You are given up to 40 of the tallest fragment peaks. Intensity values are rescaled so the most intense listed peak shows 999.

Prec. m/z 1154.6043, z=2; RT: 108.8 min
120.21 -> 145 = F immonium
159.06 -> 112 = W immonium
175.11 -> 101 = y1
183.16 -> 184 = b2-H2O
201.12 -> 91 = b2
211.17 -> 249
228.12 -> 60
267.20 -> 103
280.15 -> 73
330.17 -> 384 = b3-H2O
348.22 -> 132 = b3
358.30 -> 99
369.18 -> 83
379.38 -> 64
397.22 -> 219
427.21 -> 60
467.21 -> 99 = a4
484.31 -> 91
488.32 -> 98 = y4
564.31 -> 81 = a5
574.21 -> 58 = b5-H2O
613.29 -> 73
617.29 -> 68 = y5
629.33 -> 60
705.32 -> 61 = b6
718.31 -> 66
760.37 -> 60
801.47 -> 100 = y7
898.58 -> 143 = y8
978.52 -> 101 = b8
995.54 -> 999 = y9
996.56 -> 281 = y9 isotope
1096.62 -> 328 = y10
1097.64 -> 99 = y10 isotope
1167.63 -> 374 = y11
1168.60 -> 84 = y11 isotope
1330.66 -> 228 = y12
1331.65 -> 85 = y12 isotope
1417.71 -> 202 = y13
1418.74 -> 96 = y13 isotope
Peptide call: LSFFPLWSYATPPAIELAER (very strong)
Chemical formula: C112H162N24O29; Calculated monoisotopic mass: 2307.1940 Da; Precursor error: +0.0 ppm; Explained intensity: 78%; Cleavages seen: 13 of 19; Neutral mass: 2307.194 Da; Residues the ladder does not order: L1-S2, F4-L6, A14-I15, L17-E19

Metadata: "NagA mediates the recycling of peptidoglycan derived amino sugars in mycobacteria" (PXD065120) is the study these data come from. The sample was sourced from Mycolicibacterium smegmatis. Conditions of this sample: material: whole cells; medium: Middlebrook 7H9; time: mid-exponential phase (OD600 0.8); genotype: nagA deletion mutant. Digestion protease: trypsin. Measurements were performed with Orbitrap Fusion as the instrument. Fragment tolerance: 0.5 m/z.